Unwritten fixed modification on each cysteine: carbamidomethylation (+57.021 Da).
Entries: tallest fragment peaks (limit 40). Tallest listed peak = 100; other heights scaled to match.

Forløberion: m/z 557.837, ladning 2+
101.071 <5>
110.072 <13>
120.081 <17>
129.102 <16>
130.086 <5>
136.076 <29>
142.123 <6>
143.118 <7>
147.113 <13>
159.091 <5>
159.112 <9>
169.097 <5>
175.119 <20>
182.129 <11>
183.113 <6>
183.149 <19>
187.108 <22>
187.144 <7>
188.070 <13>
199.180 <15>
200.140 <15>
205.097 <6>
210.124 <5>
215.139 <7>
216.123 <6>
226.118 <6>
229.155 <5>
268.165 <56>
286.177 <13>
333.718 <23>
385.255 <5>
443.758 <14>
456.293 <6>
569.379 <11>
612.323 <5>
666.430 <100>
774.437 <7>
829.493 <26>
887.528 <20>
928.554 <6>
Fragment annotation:
ion	m/z
y1 +R	175.119
y3 +PL	385.255
y4 +A	456.293
y5 +L	569.379
y6 +P	666.430
y6^2	333.718
y7 +Y	829.493
y8 +V	928.554
b2 +VS	187.108
b3 +V	286.177
b2-H2O	169.097
b3-H2O	268.165
a2	159.112
Y immonium	136.076
Peptide: VSVYPLAPLR
Confidence: 0.99
Modifications: none
Intensity explained: 57%
Backbone bonds with an ion: 7 of 9
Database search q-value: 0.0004
Protein: Nuclear exosome regulator NRDE2 (NRDE2, Q9H7Z3)
Protein positions: 975-984
Organism: Homo sapiens
Precursor neutral mass: 1113.659 Da

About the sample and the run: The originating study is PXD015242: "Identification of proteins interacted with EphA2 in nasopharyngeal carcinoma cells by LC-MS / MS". This sample is of Homo sapiens origin. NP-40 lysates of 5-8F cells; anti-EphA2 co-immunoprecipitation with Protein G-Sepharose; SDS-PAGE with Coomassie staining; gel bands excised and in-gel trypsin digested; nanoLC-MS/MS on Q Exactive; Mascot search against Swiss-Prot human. The sample: strain: 5-8F nasopharyngeal carcinoma cell line; material: cell lysate; health: nasopharyngeal carcinoma; extract: anti-EphA2 co-immunoprecipitate, SDS-PAGE in-gel tryptic digest. Peptides were generated by digestion with trypsin. Fragment spectra were generated by HCD and measured on Q Exactive.